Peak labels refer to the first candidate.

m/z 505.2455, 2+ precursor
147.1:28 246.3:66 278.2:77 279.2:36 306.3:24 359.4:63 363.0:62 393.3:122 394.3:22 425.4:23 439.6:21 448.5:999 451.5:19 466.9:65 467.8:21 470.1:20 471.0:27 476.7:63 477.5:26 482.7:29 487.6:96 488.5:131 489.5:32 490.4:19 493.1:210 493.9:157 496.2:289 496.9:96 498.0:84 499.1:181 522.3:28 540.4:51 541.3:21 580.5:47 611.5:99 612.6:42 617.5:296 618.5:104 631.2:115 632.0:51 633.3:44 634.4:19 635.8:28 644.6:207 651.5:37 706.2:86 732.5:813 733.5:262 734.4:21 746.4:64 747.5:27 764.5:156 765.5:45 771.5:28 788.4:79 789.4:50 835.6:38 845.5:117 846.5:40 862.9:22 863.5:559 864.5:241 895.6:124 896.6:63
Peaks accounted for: 147.1 y(1), 246.3 y(2), 359.4 y(3), 488.5 y(4), 617.5 y(5), 732.5 y(6), 895.6 y(7), 448.5 y(7)^2, 278.2 b(3), 393.3 b(4), 522.3 b(5), 764.5 b(7), 863.5 b(8), 633.3 b(6)-H2O, 746.4 b(7)-H2O, 845.5 b(8)-H2O, 496.2 parent-H2O^2, 394.3 b(4) M+1, 489.5 y(4) M+1, 618.5 y(5) M+1, 634.4 b(6)-H2O M+1, 733.5 y(6) M+1, 747.5 b(7)-H2O M+1, 765.5 b(7) M+1, 846.5 b(8)-H2O M+1, 864.5 b(8) M+1, 896.6 y(7) M+1
Hits:
1. GGYDEELVK	99%
PTMs: none | Formula: C44H68N10O17 | Mass error: +0.1 ppm | Intensity explained: 68% | Cleavages seen: 7 of 8 | Protein's organism: Selaginella moellendorffii | Neutral mass: 1008.476 Da | Cleavage: one end was not made by the enzyme | Stretches of unproven order: none

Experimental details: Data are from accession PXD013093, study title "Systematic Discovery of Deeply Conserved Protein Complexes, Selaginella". Origin (species): Selaginella moellendorffii. Sample conditions: run type: fraction series; material: green tissue; extract: native protein extract, size exclusion chromatography; fraction: SEC fraction 05. The peptides come from proteins digested with trypsin. Instrument | Orbitrap Fusion Lumos. Low-resolution MS/MS; allow 0.5 m/z on fragment masses.